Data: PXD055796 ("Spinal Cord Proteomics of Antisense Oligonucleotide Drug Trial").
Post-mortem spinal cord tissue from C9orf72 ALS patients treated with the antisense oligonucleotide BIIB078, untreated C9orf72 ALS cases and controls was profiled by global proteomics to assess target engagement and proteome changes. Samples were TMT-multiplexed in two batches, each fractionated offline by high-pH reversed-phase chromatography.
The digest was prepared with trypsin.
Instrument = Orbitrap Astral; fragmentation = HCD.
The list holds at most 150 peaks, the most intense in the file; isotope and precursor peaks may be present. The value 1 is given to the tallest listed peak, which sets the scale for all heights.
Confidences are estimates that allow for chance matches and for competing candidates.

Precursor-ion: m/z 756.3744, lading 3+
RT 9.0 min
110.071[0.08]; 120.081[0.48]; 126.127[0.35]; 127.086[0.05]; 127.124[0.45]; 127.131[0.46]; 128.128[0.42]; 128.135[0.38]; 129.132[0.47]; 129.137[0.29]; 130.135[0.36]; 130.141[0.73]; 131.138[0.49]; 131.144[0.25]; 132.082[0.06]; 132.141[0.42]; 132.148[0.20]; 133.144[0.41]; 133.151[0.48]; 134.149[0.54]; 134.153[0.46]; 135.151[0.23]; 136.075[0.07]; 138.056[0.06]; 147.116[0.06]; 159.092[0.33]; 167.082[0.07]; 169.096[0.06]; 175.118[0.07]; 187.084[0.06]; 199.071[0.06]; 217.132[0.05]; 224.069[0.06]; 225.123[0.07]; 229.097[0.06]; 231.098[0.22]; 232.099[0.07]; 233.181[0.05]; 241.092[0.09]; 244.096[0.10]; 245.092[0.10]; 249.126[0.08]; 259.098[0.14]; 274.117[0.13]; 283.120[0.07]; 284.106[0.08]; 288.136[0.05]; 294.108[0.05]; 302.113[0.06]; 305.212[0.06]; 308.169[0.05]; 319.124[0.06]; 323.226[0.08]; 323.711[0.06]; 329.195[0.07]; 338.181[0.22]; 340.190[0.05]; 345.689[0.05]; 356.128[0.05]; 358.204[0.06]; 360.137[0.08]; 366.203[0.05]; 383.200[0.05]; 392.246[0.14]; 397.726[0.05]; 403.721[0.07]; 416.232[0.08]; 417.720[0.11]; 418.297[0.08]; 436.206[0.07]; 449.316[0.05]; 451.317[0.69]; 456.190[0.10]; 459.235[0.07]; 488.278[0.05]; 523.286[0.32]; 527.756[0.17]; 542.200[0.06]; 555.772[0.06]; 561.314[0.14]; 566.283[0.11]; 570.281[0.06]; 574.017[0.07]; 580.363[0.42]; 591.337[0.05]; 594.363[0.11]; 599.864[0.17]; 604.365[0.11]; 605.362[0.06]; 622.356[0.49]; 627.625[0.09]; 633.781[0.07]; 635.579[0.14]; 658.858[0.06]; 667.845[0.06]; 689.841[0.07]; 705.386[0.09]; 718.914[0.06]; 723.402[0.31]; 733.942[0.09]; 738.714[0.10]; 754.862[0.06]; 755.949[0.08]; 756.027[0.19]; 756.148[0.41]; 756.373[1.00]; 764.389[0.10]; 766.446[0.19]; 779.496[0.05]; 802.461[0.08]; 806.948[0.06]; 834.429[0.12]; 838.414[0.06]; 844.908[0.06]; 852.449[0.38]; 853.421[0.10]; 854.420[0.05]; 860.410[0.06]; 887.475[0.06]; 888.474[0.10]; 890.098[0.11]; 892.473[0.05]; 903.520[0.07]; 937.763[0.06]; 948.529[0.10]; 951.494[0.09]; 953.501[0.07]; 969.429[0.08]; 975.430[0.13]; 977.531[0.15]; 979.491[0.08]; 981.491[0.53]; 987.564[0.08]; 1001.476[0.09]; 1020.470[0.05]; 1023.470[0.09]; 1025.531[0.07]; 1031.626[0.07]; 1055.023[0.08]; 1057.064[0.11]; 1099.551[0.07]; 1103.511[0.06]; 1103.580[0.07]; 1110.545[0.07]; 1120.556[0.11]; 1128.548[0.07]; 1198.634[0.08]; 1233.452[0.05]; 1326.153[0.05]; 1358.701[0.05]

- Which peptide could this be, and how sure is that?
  {"[TMTpro]-SMVTEEFNGSDWEK[TMTpro]": 0.99}

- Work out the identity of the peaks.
  - 120.081: imm F
- 126.127: reporter ion
- 127.124: reporter ion
- 127.131: reporter ion
- 128.128: reporter ion
- 128.135: reporter ion
- 129.132: reporter ion
- 129.137: reporter ion
- 130.135: reporter ion
- 130.141: reporter ion
- 131.138: reporter ion
- 131.144: reporter ion
- 132.141: reporter ion
- 132.148: reporter ion
- 133.144: reporter ion
- 133.151: reporter ion
- 134.149: reporter ion
- 134.153: reporter ion
- 135.151: reporter ion
- 159.092: imm W
- 231.098: int. TE
- 274.117: int. DW-CO
- 302.113: int. DW
- 305.212: whole tag
- 360.137: int. TEE
- 392.246: b1
- 451.317: y1
- 523.286: b2
- 570.281: y7^2
- 580.363: y2
- 594.363: a3
- 622.356: b3
- 705.386: b4-H2O
- 723.402: b4
- 756.373: precursor^3
- 766.446: y3
- 834.429: b5-H2O
- 852.449: b5
- 981.491: b6
- 1025.531: y6
- 1110.545: b7-H2O
- 1128.548: b7

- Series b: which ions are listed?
  b1, b2, b3, b4, b5, b6 and b7.

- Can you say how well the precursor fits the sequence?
  The expected m/z is 756.3764, making the error -2.6 ppm.